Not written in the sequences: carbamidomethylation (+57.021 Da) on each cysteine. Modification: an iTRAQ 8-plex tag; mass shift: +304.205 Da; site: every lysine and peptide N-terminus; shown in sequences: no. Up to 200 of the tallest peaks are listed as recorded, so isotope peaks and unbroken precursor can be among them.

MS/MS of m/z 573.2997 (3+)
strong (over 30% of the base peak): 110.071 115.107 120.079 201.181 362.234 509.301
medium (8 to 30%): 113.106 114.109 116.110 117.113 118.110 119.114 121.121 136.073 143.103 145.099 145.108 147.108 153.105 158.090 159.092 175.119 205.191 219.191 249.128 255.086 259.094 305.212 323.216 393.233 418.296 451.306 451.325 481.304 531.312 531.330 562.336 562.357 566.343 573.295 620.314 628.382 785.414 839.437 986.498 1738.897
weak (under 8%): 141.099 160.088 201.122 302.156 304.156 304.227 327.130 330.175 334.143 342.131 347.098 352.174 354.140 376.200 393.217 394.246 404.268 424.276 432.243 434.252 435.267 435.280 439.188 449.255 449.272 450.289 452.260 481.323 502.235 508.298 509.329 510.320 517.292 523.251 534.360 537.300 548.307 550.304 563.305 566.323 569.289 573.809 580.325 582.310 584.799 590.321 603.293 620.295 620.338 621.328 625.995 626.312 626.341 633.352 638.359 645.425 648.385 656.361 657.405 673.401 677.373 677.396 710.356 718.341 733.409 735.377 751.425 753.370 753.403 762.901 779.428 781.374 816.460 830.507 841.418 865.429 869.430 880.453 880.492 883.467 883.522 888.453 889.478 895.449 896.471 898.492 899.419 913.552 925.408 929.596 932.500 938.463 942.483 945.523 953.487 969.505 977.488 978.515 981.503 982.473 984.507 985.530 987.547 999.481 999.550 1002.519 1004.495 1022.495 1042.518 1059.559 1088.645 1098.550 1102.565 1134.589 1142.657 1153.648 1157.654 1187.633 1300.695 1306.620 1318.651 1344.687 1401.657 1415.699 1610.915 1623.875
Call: GSNFQFIPFGSGR (90%)
PTMs: only the fixed ones | Elemental formula: C72[13C]7H116N21[15N]O21 | Monoisotopic mass: 1716.8891 Da | Bonds covered: 9 of 12 | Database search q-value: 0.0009 | Source protein: Cytochrome P450 (Ahy_B05g078656, A0A444Z7N9) | Position in protein: 39-51 | Organism: Arachis hypogaea
Identified fragments:
362.234 b1
115.107 reporter ion
175.119 y1
118.110 reporter ion
113.106 reporter ion
114.109 reporter ion
121.121 reporter ion
116.110 reporter ion
117.113 reporter ion
305.212 intact tag
119.114 reporter ion
620.314 y6
158.090 y1-NH3
160.088 y3²⁺
563.305 b3
449.272 b2
626.312 y11-H2O²⁺
376.200 y4
733.409 y7
569.289 y10-H2O²⁺
603.293 y6-NH3
880.453 y8

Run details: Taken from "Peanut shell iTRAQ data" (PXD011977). Biological source: Arachis hypogaea. Experimental condition: run type: fraction series; material: shell; extract: high-pH reversed-phase peptide fraction; itraq channels: mixed treatment conditions. Digest: trypsin. Data were collected on TripleTOF 5600.